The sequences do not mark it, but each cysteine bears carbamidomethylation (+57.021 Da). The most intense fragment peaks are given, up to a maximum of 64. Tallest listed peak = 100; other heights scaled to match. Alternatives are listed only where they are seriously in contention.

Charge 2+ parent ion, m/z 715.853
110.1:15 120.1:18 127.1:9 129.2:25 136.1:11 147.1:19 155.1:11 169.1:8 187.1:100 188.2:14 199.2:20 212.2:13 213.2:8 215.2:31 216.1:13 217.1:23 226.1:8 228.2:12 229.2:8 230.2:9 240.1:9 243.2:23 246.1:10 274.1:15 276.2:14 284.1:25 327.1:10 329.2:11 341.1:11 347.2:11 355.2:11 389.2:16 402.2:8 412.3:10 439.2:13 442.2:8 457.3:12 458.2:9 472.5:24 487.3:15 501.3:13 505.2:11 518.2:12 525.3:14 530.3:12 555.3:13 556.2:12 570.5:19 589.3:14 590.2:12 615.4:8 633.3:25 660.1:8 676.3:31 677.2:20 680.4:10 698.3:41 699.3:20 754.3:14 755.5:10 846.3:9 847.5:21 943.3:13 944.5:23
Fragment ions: 187.1 is a2, 676.3 is y6, 215.2 is b2, 284.1 is b3-H2O, 147.1 is y1, 389.2 is y3, 274.1 is a3, 276.2 is y2, 589.3 is y5, 518.2 is y4, 846.3 is y8
Shortlist:
1. DVSEGPGLSAEIEK [near certain]
Modified residues: none | Monoisotopic mass: 1429.6937 Da | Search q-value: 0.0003

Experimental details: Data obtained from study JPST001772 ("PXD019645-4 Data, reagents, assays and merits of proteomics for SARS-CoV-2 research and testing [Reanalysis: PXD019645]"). Cell lysates digested, fractionated, analysed by LC-MS/MS on an Orbitrap Fusion Lumos. The sample was digested using trypsin. The mass spectrometer used for acquisition was Orbitrap Fusion Lumos. The fragment scans are low resolution (about ±0.5 m/z).